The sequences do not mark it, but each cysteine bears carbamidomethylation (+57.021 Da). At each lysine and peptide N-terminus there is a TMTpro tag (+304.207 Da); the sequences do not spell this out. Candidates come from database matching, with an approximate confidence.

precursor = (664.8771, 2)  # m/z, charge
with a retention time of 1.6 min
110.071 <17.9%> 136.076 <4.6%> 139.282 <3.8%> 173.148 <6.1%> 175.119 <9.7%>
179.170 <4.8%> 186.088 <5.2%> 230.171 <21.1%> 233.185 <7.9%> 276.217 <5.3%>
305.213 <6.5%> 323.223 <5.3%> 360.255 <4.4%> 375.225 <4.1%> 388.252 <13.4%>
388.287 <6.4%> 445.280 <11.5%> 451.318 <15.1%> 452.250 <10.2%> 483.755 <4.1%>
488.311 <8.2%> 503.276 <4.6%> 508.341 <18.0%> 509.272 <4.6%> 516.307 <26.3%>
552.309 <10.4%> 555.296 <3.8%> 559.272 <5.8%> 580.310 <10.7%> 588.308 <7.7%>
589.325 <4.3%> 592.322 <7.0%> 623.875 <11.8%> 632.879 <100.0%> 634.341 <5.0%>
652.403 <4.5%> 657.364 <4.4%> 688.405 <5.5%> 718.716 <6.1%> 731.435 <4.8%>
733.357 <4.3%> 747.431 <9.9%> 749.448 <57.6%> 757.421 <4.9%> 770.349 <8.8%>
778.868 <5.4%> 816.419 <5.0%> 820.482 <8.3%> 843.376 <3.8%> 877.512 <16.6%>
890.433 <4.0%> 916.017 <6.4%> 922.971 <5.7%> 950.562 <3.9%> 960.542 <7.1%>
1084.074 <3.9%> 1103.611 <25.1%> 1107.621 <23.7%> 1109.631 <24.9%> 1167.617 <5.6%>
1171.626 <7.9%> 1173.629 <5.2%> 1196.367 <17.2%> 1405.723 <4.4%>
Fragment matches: whole tag = 305.213, y1 = 451.318, b1 = 452.250, y2 = 508.341, b2 = 509.272, b3-H2O = 588.308, precursor-CH4SO 2+ = 632.879, b6-CH4SO = 757.421, y6 = 820.482, y7 = 877.512
First choice: M[Oxidation]GPSGAGK
Confidence: high
Formula: C44[13C]14H99N11[15N]4O17S
Error: -1.4 ppm
Backbone bonds with an ion: 4 of 7
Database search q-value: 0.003
Measured neutral mass: 1327.740 Da
Order not shown by the fragments: P3-A6

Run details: Sample from Homo sapiens. Sample conditions: run type: fraction series; material: spinal cord tissue; extract: high-pH reversed-phase peptide fraction; fraction: 87. The peptides result from digestion with trypsin. The instrument was Orbitrap Astral, and the fragmentation method was HCD.